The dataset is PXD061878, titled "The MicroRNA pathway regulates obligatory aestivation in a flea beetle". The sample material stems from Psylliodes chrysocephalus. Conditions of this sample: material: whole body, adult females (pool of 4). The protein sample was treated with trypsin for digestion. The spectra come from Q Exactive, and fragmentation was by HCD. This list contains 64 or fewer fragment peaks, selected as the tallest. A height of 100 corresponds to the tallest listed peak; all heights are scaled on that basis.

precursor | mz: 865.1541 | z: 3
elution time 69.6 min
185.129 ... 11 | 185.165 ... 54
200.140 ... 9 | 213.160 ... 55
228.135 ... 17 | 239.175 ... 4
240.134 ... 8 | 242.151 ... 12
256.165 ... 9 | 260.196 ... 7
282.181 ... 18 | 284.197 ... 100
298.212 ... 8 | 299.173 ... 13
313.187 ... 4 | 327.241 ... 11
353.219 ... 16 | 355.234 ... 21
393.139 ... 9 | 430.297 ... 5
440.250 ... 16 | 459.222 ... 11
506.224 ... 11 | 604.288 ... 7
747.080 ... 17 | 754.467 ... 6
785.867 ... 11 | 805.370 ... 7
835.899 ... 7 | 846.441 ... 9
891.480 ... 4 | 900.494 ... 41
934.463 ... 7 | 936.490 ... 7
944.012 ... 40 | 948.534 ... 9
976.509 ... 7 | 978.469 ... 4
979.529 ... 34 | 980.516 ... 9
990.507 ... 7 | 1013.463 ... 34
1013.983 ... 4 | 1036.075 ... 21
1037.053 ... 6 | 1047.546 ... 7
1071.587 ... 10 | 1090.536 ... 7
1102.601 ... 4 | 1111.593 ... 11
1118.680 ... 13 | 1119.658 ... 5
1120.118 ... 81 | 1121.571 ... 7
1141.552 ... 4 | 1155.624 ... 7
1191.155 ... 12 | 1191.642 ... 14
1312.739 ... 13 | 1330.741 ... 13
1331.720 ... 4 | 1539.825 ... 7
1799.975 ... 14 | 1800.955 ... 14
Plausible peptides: {"VIAAPALASPYGGIGHGLGAYGGLGLIK": "fairly confident, 90%"}
Chemical formula: C121H193N31O32
Error: -0.9 ppm
Intensity explained: 66%
Cleavages seen: 11 of 27
Protein match: Uncharacterized protein (PSYICH_LOCUS5905, A0A9P0CVG5)
Taxon: Psylliodes chrysocephalus
Annotated peaks:
m/z 185.129: int. IA
m/z 185.165: a2+
m/z 213.160: b2+
m/z 228.135: int. GGI
m/z 240.134: int. AAP
m/z 242.151: int. LGA
m/z 256.165: int. IAA
m/z 260.196: y2+
m/z 282.181: int. PAL
m/z 284.197: b3+
m/z 299.173: int. GLGA
m/z 327.241: a4+
m/z 353.219: int. IAAP
m/z 355.234: b4+
m/z 430.297: y4+
m/z 440.250: int. PALAS
m/z 900.494: y19++
m/z 944.012: y20++
m/z 979.529: y21++
m/z 1036.075: y22++
m/z 1071.587: y23++
m/z 1120.118: y24++
m/z 1155.624: y25++
m/z 1191.155: y26++
m/z 1312.739: y14+
m/z 1799.975: y19+